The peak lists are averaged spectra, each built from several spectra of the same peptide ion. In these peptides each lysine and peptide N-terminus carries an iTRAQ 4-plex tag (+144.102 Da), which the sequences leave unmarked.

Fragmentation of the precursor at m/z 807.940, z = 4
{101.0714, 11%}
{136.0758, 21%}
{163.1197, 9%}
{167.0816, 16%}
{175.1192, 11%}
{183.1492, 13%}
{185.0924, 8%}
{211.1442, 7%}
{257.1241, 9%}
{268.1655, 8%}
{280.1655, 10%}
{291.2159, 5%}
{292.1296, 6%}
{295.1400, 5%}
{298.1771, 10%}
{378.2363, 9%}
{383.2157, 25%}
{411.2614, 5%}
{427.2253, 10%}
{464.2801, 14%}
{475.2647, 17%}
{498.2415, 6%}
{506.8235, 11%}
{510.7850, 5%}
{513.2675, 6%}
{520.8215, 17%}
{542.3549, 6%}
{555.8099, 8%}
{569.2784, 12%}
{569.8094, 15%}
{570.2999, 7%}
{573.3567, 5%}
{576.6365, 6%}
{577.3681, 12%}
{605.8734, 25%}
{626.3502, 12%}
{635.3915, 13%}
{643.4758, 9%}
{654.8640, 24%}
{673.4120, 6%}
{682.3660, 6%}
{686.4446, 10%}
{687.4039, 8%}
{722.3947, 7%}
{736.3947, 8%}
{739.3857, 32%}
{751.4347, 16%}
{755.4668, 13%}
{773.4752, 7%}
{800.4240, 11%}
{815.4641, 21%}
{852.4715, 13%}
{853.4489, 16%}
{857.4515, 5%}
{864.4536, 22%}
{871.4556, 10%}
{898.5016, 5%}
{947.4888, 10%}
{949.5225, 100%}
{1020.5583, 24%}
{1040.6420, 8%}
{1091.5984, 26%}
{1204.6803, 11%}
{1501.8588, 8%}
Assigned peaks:
* 175.1192 = y1
* 383.2157 = y3
* 498.2415 = y4
* 569.2784 = y5
* 682.3660 = y6
* 739.3857 = y7
* 852.4715 = y8
* 949.5225 = y9
* 475.2647 = y9^2
* 1020.5583 = y10
* 510.7850 = y10^2
* 1091.5984 = y11
* 1204.6803 = y12
* 1501.8588 = y15
* 751.4347 = y15^2
* 815.4641 = y16^2
* 871.4556 = b5
* 513.2675 = b7^2
* 569.8094 = b8^2
* 626.3502 = b9^2
* 654.8640 = b10^2
* 736.3947 = b11^2
* 800.4240 = b12^2
* 864.4536 = b13^2
* 573.3567 = b3-H3PO4
* 686.4446 = b4-H3PO4
* 773.4752 = b5-H3PO4
* 427.2253 = b5-H2O^2
* 464.2801 = b7-H3PO4^2
* 1040.6420 = b8-H3PO4
* 520.8215 = b8-H3PO4^2
* 577.3681 = b9-H3PO4^2
* 605.8734 = b10-H3PO4^2
* 687.4039 = b11-H3PO4^2
* 947.4888 = b15-H2O^2
* 167.0816 = int. SP-H2O
* 183.1492 = int. PL-CO
* 185.0924 = int. SP
* 211.1442 = int. PL
* 257.1241 = int. QQ
* 268.1655 = int. PGL
* 280.1655 = int. LSP-H2O
* 292.1296 = int. YQ
* 298.1771 = int. LSP
* 411.2614 = int. PSLL
* 101.0714 = Q immonium
* 136.0758 = Y immonium
Proposed peptides:
#1 SKS(ph)LSPGLLGYQQPSLLAAPLGLADAHR, 0.45
#2 S(ph)KSLSPGLLGYQQPSLLAAPLGLADAHR, 0.35
#3 SKSLS(ph)PGLLGYQQPSLLAAPLGLADAHR, 0.15
The doubt is over which residue is modified.
Source protein: Nuclear factor of activated T-cells, cytoplasmic 2 (Nfatc2, Q60591)
Residues: 757-784
Organism: Mus musculus

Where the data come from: The sample derives from Mus musculus. MS2 fragmentation method: HCD.